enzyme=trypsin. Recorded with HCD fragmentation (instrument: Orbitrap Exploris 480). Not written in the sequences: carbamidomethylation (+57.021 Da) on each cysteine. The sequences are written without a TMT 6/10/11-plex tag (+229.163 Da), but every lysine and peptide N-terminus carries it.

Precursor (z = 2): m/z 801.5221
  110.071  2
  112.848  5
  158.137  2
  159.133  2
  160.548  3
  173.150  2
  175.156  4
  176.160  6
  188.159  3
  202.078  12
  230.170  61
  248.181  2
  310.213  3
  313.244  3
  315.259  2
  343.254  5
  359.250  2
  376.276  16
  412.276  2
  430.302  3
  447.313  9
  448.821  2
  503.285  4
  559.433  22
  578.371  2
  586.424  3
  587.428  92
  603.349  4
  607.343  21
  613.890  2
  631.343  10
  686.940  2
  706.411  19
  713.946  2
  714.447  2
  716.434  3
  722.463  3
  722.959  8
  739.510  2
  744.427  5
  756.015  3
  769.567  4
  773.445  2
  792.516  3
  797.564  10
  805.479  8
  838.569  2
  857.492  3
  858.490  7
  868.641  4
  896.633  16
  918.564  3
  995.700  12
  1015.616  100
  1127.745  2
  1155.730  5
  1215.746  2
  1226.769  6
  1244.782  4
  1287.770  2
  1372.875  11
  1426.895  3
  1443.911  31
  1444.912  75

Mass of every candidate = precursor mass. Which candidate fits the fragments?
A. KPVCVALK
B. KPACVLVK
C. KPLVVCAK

Selected: C, KPLVVCAK. Matched b and y ions: 6 for A, 6 for B and 16 for C.

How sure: 0.99
Ion assignments: 230.170 tag ion; 310.213 internal PLV; 359.250 y1-17; 376.276 y1; 447.313 y2; 448.821 b4^2; 559.433 a1; 578.371 b6^2; 587.428 b1; 607.343 y3; 613.890 b7^2; 706.411 y4; 769.567 a3; 792.516 prec-18^2; 797.564 b3; 805.479 y5; 868.641 a4; 896.633 b4; 918.564 y6; 995.700 b5; 1015.616 y7; 1155.730 b6; 1226.769 b7